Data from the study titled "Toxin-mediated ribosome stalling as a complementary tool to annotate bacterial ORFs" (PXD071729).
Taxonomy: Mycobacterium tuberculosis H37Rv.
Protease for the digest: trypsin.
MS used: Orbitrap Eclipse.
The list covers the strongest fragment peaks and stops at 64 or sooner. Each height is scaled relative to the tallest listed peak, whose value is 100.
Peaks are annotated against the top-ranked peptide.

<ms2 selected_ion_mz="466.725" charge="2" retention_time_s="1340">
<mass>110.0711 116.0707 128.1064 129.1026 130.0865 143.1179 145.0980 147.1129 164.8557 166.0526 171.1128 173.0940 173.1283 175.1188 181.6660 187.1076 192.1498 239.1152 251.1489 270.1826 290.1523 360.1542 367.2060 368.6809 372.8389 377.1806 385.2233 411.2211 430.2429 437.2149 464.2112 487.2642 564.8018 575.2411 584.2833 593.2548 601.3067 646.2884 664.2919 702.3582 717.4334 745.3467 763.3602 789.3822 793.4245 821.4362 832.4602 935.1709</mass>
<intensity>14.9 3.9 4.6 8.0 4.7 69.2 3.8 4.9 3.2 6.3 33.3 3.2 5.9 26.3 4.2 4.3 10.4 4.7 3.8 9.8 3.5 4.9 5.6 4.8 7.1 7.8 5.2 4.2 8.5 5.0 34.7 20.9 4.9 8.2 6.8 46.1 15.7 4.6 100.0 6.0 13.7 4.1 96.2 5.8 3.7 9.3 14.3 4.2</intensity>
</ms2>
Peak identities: y1 175.1188 | y4 430.2429 | y5 487.2642 | y6 601.3067 | y7 702.3582 | y8 789.3822 | y6-NH3 584.2833 | a1 116.0707
Match: (+42.01)-TSTNGPSAR, 90%
PTMs: acetylation on the N-terminus | Chemical formula: C36H61N13O16 | Cleavages seen: 6 of 8 | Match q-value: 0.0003 | Protein's organism: Mycobacterium tuberculosis | Residues the ladder does not order: P6-A8